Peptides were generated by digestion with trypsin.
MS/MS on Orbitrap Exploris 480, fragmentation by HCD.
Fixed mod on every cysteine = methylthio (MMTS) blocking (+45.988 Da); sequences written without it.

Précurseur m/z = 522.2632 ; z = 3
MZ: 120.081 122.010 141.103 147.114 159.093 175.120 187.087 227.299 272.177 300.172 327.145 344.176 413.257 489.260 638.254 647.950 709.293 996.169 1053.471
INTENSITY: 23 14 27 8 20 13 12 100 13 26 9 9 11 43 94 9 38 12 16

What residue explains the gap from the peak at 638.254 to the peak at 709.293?
The difference is 71.039, which corresponds to alanine (A), residue mass 71.037.

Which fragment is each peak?
y5+	638.254
y4+	489.260
y6+	709.293
b2+	300.172
W immonium	159.093
y10+	1053.471
a2+	272.177
y1+	175.120
b3+	413.257
y2-NH3+	344.176

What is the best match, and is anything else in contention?
LWLVSSGLACGAWR
Confidence in the match: 0.99

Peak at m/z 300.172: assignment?
m/z: 300.172 | Ion: b2+ | Description: the first 2 residues (LW), charge 1+

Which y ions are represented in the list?
y1, y4, y5, y6 and y10.